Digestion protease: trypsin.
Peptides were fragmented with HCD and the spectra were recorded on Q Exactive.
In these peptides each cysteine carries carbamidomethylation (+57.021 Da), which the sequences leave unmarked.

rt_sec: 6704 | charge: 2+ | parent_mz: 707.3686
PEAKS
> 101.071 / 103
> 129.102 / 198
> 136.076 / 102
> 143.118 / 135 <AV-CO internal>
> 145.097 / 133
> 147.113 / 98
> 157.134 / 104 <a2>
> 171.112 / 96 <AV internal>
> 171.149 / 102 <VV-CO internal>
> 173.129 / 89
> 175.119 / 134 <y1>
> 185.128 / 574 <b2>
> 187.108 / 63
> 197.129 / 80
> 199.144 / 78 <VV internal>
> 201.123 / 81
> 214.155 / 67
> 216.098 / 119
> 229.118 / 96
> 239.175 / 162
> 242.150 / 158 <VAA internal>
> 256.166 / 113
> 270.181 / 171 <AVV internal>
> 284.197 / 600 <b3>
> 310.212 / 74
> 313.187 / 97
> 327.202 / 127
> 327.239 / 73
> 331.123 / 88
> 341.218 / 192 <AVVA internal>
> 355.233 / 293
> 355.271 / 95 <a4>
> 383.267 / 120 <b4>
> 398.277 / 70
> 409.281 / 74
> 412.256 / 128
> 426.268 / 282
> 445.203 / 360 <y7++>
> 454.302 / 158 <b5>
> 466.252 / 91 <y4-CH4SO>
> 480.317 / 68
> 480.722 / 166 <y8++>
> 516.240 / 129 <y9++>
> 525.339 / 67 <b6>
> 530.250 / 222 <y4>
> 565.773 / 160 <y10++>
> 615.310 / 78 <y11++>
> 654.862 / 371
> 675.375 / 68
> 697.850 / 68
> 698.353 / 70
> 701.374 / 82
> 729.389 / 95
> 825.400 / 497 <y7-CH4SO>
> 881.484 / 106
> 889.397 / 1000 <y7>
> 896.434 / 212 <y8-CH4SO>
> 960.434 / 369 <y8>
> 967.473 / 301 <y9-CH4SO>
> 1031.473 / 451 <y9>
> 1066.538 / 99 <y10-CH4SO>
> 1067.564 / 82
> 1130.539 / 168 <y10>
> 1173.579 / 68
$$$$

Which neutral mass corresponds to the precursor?
1412.723 Da, from (m/z − 1.00728) × 2.

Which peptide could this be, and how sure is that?
LAVVAAPFDHM[Oxidation]AR
Match confidence: 99%

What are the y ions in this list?
y1, y4, y7, y8, y9, y10 and y11.